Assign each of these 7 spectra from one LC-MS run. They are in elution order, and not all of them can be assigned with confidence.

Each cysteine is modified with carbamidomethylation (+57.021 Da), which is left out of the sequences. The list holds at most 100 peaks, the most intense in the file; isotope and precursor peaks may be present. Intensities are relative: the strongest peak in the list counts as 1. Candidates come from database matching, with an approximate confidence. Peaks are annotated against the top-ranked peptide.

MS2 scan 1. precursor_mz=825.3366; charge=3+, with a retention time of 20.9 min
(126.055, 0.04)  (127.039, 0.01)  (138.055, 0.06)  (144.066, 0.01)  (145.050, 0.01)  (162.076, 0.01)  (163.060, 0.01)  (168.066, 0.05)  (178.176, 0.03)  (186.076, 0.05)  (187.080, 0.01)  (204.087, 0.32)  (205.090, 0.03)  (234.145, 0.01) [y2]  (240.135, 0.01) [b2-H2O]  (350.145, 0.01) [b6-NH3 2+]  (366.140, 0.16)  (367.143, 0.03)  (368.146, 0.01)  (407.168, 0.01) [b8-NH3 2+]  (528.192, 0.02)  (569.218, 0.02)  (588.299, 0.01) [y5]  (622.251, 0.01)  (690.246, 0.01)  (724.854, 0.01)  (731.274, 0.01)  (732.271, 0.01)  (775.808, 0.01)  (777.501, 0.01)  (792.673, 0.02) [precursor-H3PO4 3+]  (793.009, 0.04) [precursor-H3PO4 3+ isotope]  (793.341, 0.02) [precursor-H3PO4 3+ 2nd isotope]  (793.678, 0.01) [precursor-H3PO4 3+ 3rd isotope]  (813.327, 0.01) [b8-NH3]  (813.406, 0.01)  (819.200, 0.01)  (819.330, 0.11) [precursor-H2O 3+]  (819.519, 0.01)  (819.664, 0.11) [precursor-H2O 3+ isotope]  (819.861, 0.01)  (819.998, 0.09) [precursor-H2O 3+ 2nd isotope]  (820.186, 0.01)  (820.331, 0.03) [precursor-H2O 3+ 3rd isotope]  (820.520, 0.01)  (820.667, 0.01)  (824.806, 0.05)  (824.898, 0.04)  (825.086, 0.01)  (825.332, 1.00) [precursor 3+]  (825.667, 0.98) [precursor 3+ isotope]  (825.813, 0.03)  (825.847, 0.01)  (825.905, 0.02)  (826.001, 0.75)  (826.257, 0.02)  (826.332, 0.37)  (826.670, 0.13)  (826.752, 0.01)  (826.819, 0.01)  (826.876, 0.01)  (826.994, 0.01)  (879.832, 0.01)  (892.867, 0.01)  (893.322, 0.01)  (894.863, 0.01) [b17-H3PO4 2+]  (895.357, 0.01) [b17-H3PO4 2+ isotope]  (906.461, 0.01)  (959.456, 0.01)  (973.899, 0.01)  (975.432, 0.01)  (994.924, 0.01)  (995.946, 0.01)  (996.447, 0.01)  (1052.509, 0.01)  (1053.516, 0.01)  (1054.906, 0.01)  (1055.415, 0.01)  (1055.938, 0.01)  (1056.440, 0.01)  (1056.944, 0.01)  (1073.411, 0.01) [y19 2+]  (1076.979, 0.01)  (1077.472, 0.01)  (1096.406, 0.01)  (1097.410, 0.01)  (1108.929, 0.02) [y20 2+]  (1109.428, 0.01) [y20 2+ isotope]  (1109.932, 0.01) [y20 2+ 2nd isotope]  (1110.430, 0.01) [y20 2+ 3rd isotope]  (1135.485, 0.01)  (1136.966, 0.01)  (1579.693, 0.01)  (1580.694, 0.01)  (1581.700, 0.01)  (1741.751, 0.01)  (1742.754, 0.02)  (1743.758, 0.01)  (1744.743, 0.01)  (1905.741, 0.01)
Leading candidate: EKAEEEGGSEEEGSDRS(+79.97)PQESK [fairly high, 85%]
Modified residues: phosphorylation on S17
Calculated mass: 2472.9766 Da
Bond coverage: 4 of 21
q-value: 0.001
Protein's organism: Mus musculus
Order taken from the database: E1-K2, E4-S17, P18-E20, S21-K22

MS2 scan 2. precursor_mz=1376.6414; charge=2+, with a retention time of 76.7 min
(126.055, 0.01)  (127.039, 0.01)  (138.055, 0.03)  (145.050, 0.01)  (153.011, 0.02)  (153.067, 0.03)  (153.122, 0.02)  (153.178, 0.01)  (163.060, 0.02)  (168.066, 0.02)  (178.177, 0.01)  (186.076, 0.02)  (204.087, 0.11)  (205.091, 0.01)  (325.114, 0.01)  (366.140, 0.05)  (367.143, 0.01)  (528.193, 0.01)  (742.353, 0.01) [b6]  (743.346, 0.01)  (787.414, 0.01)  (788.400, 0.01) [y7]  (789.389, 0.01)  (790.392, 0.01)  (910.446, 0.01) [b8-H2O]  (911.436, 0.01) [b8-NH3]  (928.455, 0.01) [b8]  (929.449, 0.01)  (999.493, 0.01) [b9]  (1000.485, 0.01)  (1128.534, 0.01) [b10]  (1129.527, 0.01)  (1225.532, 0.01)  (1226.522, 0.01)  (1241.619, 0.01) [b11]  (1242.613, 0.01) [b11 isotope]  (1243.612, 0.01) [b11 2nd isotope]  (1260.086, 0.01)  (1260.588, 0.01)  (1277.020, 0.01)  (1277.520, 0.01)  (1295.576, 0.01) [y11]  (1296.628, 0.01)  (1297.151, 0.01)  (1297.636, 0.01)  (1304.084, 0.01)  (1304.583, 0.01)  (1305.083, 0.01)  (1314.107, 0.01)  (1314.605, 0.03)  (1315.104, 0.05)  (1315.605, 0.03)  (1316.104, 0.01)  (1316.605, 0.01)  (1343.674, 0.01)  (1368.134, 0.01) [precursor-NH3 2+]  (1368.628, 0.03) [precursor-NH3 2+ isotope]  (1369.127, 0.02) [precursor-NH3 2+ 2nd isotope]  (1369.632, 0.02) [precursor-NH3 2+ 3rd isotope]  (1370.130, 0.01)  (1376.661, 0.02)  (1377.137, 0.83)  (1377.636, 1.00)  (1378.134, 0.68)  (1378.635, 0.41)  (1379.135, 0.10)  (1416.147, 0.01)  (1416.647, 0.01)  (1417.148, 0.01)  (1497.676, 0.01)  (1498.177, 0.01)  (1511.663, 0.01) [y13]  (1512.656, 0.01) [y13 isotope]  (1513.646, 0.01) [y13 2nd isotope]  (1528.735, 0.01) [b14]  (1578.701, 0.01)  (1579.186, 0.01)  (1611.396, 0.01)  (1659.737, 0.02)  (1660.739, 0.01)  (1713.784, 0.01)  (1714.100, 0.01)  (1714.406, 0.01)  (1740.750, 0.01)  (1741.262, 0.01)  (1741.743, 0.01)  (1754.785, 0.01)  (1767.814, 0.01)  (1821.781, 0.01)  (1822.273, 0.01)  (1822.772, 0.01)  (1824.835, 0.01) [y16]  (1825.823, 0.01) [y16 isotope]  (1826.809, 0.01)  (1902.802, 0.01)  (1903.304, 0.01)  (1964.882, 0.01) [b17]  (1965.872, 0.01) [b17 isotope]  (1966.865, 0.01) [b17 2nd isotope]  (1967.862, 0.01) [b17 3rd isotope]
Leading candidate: AYHEQLSVAEITN(+0.98)ACFEPANQ(+0.98)MVK [low, 40%]; AYHEQLSVAEITN(+0.98)ACFEPAN(+0.98)QMVK [very low, 10%]
These differ only in where the modification sits.

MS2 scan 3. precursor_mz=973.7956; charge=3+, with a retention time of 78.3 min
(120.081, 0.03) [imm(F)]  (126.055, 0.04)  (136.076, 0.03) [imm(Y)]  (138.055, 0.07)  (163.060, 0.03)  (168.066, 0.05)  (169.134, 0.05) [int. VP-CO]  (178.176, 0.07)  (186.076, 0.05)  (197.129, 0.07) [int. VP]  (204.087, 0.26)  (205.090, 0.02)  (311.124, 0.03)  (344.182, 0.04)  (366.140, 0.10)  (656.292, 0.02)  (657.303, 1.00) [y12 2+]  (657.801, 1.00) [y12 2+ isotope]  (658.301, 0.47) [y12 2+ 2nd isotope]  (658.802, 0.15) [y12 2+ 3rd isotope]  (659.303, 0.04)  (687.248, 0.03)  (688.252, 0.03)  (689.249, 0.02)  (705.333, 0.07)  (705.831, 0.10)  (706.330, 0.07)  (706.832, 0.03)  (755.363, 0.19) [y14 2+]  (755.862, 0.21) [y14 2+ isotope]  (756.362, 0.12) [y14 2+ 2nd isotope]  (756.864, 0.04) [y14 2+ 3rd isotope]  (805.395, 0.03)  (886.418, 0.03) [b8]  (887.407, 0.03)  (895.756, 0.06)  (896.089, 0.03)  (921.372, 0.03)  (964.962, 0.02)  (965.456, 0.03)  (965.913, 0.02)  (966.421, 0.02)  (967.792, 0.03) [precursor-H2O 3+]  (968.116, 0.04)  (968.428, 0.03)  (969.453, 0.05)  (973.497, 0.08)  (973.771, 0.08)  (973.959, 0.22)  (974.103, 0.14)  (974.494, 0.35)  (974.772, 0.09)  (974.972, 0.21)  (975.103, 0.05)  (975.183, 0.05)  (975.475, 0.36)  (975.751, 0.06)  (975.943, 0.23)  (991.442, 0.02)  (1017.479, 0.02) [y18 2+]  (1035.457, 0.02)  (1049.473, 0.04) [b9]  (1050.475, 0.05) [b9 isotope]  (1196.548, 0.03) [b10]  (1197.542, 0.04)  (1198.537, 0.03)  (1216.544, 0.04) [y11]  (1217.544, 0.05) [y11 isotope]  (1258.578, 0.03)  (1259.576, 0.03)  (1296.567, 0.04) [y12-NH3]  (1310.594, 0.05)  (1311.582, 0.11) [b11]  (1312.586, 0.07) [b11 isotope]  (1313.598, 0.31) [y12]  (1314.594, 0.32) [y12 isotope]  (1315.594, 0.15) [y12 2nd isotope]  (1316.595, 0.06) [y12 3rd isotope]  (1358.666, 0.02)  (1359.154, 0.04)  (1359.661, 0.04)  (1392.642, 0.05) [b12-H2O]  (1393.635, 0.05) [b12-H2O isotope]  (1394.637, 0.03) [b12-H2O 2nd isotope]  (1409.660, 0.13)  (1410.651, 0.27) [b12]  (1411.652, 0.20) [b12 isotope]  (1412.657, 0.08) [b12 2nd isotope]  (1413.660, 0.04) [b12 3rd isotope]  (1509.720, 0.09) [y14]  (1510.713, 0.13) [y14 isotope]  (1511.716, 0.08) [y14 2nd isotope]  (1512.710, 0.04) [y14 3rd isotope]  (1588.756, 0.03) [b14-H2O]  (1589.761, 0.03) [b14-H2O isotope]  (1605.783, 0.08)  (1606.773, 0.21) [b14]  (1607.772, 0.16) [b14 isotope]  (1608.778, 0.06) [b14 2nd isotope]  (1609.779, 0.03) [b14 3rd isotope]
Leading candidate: LLSQEEGEYFN(+0.98)VPVPPEGSEGNEELR [low, 60%]; LLSQEEGEYFNVPVPPEGSEGNEELR isolated at M+1 [very low, 20%]
A deamidated peptide is hard to tell from a heavier isotope of the unmodified one.

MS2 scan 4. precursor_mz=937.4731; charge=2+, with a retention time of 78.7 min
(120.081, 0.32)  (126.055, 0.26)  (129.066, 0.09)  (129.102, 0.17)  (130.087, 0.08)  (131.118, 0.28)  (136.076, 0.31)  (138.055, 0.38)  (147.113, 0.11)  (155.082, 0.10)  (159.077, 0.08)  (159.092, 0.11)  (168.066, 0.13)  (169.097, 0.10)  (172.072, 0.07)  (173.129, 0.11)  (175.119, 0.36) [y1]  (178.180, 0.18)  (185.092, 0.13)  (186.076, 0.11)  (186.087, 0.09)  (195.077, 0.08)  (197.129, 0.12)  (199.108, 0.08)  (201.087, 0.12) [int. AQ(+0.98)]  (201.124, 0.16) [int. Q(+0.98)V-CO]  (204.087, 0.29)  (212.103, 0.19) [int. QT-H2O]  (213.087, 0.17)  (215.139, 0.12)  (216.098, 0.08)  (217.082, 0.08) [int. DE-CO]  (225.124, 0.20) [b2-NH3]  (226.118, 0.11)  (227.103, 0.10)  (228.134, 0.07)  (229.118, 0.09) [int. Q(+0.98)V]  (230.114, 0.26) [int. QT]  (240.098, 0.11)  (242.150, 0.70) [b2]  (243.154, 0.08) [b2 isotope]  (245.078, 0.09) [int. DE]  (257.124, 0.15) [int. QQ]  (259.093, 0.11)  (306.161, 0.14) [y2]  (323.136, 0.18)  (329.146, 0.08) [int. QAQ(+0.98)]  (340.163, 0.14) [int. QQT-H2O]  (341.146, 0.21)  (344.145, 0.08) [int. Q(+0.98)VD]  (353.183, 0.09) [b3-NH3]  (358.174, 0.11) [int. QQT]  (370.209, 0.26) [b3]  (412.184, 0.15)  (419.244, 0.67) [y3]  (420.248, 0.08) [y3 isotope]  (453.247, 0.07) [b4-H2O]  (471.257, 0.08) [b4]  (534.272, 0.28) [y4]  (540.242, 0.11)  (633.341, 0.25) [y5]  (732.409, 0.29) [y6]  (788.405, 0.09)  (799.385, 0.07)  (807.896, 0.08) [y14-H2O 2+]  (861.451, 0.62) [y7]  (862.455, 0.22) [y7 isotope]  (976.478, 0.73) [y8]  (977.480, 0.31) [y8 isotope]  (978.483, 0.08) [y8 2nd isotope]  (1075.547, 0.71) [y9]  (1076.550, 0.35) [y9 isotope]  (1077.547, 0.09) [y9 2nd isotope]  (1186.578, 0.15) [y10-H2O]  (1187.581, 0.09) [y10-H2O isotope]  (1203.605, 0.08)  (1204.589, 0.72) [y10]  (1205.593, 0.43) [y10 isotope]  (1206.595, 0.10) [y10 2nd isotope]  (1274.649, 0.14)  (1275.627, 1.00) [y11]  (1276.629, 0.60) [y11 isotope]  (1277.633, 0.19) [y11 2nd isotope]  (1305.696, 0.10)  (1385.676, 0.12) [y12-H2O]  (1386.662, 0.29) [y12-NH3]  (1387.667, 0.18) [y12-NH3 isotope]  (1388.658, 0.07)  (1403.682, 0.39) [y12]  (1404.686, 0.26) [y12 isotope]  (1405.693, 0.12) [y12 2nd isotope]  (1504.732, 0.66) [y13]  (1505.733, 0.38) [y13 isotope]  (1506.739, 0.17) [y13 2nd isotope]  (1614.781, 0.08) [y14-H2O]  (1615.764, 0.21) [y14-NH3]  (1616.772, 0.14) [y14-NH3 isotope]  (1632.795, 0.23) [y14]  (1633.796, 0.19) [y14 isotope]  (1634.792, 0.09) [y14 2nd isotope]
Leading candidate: LQQTQAQ(+0.98)VDEVVDIMR [fairly high, 95%]
Modified residues: deamidation on Q7
Calculated mass: 1872.9251 Da
Bond coverage: 14 of 15
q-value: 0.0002
Order taken from the database: L1-Q2

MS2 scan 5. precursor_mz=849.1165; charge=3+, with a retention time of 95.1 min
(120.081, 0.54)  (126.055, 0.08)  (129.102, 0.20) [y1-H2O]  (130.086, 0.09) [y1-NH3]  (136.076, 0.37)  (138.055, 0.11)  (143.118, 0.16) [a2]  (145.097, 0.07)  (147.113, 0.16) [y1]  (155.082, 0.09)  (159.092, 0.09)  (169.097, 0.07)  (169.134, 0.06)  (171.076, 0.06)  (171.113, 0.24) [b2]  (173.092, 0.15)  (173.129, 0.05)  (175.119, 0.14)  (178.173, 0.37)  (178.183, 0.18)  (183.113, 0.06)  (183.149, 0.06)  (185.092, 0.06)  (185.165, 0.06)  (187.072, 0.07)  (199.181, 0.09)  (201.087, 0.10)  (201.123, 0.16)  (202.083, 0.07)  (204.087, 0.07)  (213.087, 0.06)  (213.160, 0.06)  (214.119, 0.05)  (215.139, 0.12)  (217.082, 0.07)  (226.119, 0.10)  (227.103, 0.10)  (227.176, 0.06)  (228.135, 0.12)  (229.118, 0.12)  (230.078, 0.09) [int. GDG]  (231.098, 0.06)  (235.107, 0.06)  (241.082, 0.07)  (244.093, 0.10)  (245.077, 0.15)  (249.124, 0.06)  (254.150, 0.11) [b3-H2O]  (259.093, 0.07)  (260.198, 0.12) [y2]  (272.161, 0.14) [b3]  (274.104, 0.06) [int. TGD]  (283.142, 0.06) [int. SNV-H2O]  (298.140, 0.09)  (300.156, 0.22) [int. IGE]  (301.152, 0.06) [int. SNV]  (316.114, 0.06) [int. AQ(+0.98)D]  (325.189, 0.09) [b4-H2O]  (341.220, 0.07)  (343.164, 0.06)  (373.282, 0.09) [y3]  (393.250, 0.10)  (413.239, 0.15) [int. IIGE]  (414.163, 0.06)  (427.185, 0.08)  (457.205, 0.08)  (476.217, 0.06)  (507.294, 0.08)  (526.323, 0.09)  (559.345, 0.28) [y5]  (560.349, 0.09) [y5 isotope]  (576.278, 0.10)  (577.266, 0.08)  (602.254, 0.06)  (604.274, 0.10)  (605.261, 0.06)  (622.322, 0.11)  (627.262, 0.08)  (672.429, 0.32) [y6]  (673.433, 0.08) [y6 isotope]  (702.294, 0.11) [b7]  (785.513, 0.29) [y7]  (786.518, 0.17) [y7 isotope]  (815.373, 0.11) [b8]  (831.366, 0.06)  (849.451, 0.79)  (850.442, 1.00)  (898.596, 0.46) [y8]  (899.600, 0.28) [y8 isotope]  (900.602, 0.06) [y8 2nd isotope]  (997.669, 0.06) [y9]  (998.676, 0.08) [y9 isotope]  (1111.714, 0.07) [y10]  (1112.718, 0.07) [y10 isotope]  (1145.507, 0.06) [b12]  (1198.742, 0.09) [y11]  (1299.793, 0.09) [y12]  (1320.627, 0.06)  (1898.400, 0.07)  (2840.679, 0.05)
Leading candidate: VATAQ(+0.98)DDITGDGTTSNVLIIGELLK [fairly high, 95%]
Modified residues: deamidation on Q5
Calculated mass: 2544.3170 Da
Bond coverage: 16 of 24
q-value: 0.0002
Order taken from the database: V1-A2, A4-D7, T9-G12, G21-E22

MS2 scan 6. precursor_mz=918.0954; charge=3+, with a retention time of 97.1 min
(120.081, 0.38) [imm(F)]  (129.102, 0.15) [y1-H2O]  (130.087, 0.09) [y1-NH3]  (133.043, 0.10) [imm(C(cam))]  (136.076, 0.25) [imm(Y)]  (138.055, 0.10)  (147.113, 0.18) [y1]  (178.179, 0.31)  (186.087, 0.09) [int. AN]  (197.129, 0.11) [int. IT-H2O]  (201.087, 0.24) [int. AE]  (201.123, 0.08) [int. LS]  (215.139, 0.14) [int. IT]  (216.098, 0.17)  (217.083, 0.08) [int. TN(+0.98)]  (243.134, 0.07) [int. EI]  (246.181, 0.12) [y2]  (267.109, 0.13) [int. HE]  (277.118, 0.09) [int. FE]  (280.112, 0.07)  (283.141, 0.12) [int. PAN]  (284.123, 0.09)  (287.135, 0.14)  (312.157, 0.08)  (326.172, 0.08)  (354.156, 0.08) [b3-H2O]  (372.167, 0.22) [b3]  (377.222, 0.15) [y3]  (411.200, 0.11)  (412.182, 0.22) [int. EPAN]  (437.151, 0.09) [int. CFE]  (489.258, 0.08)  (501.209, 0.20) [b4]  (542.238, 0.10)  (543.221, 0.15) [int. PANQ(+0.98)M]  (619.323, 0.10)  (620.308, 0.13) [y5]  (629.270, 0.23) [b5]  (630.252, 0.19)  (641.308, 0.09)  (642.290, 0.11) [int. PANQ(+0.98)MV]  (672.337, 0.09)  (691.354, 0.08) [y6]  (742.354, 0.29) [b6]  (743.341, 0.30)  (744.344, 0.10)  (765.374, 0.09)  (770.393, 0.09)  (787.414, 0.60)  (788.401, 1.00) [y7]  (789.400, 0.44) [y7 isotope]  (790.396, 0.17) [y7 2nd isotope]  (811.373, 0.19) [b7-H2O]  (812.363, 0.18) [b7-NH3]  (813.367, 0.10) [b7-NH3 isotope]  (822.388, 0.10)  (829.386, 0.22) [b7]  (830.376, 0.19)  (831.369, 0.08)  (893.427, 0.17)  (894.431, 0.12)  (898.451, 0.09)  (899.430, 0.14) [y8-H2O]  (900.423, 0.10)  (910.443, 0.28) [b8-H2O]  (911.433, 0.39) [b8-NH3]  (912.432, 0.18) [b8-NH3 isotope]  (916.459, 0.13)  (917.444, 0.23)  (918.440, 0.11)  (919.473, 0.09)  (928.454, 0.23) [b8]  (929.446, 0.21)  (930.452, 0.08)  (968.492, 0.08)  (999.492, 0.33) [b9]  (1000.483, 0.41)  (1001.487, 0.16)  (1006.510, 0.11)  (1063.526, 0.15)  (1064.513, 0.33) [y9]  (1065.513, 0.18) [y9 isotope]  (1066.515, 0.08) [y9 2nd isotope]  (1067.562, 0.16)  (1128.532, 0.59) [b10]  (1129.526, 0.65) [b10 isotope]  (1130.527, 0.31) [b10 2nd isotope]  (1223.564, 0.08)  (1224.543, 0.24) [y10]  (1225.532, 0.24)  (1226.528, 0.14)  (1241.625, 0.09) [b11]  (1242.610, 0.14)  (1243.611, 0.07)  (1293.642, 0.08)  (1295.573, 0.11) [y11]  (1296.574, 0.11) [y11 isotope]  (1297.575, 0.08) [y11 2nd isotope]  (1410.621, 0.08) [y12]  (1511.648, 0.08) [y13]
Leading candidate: AYHEQLSVAEITN(+0.98)ACFEPANQ(+0.98)MVK [low, 40%]; AYHEQLSVAEITN(+0.98)ACFEPAN(+0.98)QMVK [very low, 20%]
These differ only in where the modification sits.

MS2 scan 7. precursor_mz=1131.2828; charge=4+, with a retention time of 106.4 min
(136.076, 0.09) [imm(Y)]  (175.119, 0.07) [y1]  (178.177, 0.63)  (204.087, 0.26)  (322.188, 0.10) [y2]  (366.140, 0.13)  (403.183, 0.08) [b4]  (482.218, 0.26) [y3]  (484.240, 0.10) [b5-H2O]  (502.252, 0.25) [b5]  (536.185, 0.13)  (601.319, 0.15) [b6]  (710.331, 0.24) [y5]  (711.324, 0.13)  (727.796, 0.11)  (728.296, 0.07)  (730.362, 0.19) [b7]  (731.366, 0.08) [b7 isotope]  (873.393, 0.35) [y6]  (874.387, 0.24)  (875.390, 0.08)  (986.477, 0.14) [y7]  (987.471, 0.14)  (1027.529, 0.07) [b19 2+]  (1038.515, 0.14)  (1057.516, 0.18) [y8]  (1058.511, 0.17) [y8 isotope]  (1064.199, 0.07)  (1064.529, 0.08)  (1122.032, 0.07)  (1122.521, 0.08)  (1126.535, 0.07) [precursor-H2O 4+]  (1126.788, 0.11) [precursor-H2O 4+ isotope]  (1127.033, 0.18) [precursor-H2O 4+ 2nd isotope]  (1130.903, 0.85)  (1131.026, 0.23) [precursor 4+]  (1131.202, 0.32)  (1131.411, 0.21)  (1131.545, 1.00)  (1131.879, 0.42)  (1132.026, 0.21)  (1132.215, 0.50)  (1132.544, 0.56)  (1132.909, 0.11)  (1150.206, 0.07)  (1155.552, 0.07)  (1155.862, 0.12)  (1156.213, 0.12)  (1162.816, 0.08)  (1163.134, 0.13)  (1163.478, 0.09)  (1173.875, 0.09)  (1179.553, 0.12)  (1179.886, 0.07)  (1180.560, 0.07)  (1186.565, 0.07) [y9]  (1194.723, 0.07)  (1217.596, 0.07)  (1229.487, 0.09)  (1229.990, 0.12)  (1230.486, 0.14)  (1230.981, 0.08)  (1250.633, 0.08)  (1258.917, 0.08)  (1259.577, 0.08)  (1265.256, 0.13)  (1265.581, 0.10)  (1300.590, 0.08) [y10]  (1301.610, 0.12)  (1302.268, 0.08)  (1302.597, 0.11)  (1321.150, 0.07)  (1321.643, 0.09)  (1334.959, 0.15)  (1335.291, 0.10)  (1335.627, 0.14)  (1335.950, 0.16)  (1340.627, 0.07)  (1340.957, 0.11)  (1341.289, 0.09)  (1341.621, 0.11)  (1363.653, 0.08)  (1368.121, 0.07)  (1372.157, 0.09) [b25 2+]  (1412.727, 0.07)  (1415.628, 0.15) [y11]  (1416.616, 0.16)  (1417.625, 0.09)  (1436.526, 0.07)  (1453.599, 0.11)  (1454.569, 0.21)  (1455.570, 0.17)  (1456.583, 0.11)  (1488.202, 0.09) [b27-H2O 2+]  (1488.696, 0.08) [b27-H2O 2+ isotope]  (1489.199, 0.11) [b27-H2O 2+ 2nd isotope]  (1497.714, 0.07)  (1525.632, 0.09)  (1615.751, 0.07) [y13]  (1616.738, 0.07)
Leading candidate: VSDTVVEPYN(+0.98)ATLSVHQLVENTDETYSIDNEALYDICFR isolated at M+1 [low, 55%]; VSDTVVEPYNATLSVHQ(+0.98)LVEN(+0.98)TDETYSIDNEALYDICFR [very low, 10%]; VSDTVVEPYN(+0.98)ATLSVHQLVEN(+0.98)TDETYSIDNEALYDICFR [very low, 10%]; VSDTVVEPYNATLSVHQLVEN(+0.98)TDETYSIDNEALYDICFR isolated at M+1 [very low, 10%]

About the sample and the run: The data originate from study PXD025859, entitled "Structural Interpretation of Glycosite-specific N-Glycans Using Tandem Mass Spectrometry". Proteins reduced (DTT), alkylated (iodoacetamide), trypsin digested twice, desalted on C18/HLB; intact glycopeptides enriched by Oasis MAX and/or ZIC-HILIC in different orders; some treated with exoglycosidases; LC-MS/MS on Orbitrap Fusion Lumos with stepped collision energy. Conditions of this sample: organism: Mus musculus; material: brain; treatment: sialidase. Proteins were cut into peptides with trypsin. Spectra were recorded on Orbitrap Fusion Lumos using HCD fragmentation.